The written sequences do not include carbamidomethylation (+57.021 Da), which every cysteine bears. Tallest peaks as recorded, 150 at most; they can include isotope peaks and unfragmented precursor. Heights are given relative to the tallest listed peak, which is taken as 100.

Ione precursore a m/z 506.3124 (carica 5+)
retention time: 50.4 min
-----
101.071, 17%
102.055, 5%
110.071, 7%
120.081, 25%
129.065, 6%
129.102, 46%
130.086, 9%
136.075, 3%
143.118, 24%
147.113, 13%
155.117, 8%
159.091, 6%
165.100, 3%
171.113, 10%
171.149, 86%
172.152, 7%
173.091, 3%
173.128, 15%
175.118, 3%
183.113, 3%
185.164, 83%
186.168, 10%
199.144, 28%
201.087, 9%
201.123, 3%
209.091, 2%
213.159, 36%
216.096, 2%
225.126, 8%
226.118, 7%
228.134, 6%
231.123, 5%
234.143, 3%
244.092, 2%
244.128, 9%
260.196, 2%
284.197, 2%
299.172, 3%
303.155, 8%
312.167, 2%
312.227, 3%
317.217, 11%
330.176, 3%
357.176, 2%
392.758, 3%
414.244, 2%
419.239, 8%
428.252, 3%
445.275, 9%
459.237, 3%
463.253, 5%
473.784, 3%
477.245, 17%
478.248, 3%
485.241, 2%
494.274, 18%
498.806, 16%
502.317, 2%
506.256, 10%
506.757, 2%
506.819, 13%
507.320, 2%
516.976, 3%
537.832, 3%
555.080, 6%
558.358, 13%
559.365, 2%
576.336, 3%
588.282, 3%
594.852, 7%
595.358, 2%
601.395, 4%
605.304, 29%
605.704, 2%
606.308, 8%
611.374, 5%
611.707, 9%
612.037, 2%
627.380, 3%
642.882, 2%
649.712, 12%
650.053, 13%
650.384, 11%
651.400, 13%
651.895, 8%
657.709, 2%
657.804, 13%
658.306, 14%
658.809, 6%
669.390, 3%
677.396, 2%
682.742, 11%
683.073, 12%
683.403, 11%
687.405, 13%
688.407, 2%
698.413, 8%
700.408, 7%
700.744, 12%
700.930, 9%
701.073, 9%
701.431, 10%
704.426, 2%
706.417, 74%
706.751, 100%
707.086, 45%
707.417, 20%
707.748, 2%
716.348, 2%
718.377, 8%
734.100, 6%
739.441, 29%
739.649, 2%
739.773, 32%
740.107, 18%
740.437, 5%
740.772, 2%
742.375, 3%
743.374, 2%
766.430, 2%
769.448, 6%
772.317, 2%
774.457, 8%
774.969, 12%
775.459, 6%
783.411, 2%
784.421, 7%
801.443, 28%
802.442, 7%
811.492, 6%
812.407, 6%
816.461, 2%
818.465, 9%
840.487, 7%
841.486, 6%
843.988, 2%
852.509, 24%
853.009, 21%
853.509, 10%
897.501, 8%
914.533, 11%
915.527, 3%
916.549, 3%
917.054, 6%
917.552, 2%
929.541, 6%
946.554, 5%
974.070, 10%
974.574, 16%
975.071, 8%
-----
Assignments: 147.113 = y1 +K; 234.143 = y2 +S; 463.253 = y4 +TQ; 576.336 = y5 +L; 704.426 = y6 +K; 818.465 = y7 +N; 946.554 = y8 +K; 473.784 = y8 2+; 537.832 = y9 2+ +K; 594.852 = y10 2+ +N; 651.400 = y11 2+ +L; 700.930 = y12 2+ +V; 774.457 = y13 2+ +F; 852.509 = y15 2+ +GV; 916.549 = y16 2+ +K; 611.374 = y16 3+; 974.070 = y17 2+ +D; 649.712 = y17 3+; 682.742 = y18 3+ +V; 706.417 = y19 3+ +A; 739.441 = y20 3+ +V; 199.144 = b2 +VV; 312.227 = b3 +L; 129.102 = y1-H2O; 130.086 = y1-NH3; 173.091 = y3-NH3 2+; 687.405 = y6-NH3; 801.443 = y7-NH3; 929.541 = y8-NH3; 642.882 = y11-NH3 2+; 843.988 = y15-NH3 2+; 171.149 = a2; 284.197 = internal LVA; 101.071 = Q immonium; 120.081 = F immonium; 172.152 = a2 isotope; 595.358 = y10 2+ isotope; 611.707 = y16 3+ isotope; 612.037 = y16 3+ 2nd isotope; 683.073 = y18 3+ isotope; 683.403 = y18 3+ 2nd isotope; 688.407 = y6-NH3 isotope; 701.431 = y12 2+ isotope; 706.751 = y19 3+ isotope; 707.086 = y19 3+ 2nd isotope; 707.417 = y19 3+ 3rd isotope; 739.773 = y20 3+ isotope; 740.107 = y20 3+ 2nd isotope; 740.437 = y20 3+ 3rd isotope; 802.442 = y7-NH3 isotope; 853.009 = y15 2+ isotope; 853.509 = y15 2+ 2nd isotope; 974.574 = y17 2+ isotope; 975.071 = y17 2+ 2nd isotope
Interpretation: VVLVAVDKGVFVLNKKNKLTQSK
ID confidence: 0.99
Also possible: none close
Calculated mass: 2526.5261 Da
Precursor error: -0.2 ppm
Explained intensity: 54%
Bonds covered: 19 of 22
Taxon: Homo sapiens
Measured neutral mass: 2526.526 Da

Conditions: Biological source: Homo sapiens. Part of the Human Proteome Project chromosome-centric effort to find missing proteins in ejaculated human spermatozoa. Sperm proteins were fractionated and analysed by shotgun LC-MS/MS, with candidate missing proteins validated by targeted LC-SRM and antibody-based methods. Sample conditions: material: ejaculated spermatozoa. enzyme=trypsin. The fragments were produced by HCD.